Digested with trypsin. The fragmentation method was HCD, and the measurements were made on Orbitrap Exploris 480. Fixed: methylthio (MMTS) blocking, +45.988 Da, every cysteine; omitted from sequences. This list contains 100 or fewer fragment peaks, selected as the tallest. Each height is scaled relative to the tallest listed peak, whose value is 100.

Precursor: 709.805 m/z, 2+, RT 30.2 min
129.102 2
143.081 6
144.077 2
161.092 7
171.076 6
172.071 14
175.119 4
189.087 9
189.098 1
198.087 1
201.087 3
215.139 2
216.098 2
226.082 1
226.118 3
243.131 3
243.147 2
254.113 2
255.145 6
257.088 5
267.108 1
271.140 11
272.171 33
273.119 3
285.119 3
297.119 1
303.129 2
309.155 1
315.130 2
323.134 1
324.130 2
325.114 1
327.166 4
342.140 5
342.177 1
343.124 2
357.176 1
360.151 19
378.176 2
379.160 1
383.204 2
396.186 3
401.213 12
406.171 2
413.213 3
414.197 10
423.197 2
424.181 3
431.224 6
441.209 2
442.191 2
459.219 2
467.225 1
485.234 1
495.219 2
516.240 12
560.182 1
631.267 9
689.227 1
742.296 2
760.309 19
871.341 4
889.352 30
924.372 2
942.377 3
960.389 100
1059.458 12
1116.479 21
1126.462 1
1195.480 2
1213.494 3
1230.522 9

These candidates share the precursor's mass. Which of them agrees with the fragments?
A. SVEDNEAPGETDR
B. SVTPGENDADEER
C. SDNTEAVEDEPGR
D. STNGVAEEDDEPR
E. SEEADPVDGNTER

Option D. The number of matched b and y ions is 1 for A, 1 for B, 1 for C, 15 for D and 1 for E.

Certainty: 0.99
Fragment assignments:
y8	960.389
y2	272.171
y7	889.352
y10	1116.479
y6	760.309
b4	360.151
int. NG	172.071
y4	516.240
y9	1059.458
y3	401.213
int. NGV	271.140
y11	1230.522
y5	631.267
b2	189.087
a2	161.092
y2-NH3	255.145
a5	431.224
b2-H2O	171.076
b4-H2O	342.140
y7-H2O	871.341
y1	175.119
y8-H2O	942.377
b3-H2O	285.119
y11-NH3	1213.494
int. AE	201.087
int. TNG	273.119
b5-H2O	441.209
int. NG-CO	144.077
y6-H2O	742.296
b5	459.219
y3-H2O	383.204
b5-NH3	442.191
int. TN	216.098
b3	303.129
b4-NH3	343.124
int. TN-H2O	198.087
int. NGVA	342.177
int. GVAE	357.176